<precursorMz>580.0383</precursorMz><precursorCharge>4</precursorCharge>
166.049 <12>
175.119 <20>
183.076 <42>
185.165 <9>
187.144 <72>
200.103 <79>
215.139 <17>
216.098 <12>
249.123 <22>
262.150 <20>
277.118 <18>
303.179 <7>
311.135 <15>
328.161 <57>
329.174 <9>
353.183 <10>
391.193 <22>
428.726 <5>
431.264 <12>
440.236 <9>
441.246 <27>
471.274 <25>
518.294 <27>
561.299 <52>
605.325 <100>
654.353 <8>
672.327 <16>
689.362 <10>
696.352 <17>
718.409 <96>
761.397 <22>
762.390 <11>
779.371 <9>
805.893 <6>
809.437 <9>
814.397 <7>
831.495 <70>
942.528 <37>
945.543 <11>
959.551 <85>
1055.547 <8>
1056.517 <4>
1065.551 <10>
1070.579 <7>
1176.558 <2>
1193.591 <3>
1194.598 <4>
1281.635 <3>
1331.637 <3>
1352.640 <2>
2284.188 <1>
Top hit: FEAGSKEKPLDEPEAQGLESR
Certainty: good, 90%
Modifications: none | Molecular formula: C99H157N27O37 | Theoretical neutral mass: 2316.1234 Da | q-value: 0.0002 | Taxon: Mus musculus | Order not shown by the fragments: F1-E2, A3-P9, L10-E12, P13-E14, G17-L18
Assigned peaks: 561.299 y5, 249.123 a2, 391.193 y3, 175.119 y1, 262.150 y2, 277.118 b2, 672.327 y12++, 689.362 y6, 779.371 b14++, 805.893 b15-H2O++, 1331.637 b12
Apparently also in the isolation window: AQQLLSSGNLK/2 at m/z 579.83, with 200.103 b2, 328.161 b3, 431.264 y4, 441.246 b4, 518.294 y5, 605.325 y6, 718.409 y7, 831.495 y8, 959.551 y9

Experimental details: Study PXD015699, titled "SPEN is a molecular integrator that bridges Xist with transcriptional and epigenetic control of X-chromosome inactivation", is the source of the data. Origin (species): Mus musculus. The sample: material: nuclear extract; extract: GFP-trap immunoprecipitate. Digestion protease: trypsin. Instrument = Q Exactive HF-X; fragmentation = HCD.